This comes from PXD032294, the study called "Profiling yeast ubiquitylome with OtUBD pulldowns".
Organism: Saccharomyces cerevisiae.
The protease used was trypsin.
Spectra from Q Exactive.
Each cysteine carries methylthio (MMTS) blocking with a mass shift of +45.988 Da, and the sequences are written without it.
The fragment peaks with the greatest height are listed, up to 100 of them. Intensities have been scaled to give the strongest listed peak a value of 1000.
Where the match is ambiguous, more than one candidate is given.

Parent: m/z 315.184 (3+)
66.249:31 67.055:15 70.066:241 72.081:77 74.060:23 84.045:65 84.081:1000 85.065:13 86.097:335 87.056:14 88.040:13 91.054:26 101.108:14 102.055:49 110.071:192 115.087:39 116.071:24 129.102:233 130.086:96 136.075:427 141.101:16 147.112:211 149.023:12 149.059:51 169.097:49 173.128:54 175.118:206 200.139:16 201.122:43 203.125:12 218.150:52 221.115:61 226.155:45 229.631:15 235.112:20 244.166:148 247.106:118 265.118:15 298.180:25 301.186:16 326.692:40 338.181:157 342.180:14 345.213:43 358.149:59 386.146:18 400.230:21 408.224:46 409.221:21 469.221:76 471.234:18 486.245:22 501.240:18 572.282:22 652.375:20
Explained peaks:
147.112 → y1
74.060 → y1²⁺
244.166 → y2
345.213 → y3
298.180 → y5²⁺
652.375 → y6
326.692 → y6²⁺
408.224 → y7²⁺
486.245 → b4
129.102 → y1-H2O
130.086 → y1-NH3
226.155 → y2-H2O
469.221 → b4-NH3
235.112 → b4-NH3²⁺
342.180 → b6-NH3²⁺
101.108 → a1
358.149 → internal-YGH
409.221 → internal-GHLT
471.234 → internal-YGHL
70.066 → immonium P
84.081 → immonium K-NH3
86.097 → immonium L/I
110.071 → immonium H
136.075 → immonium Y
Sequence: KYGHLTPK
Estimated confidence: 99%
Next best: none close
Modified residues: none; Elemental formula: C44H70N12O11; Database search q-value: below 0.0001; Protein match: CTP-dependent diacylglycerol kinase 1 (DGK1, Q12382); Location: 186-193; Taxon: Saccharomyces cerevisiae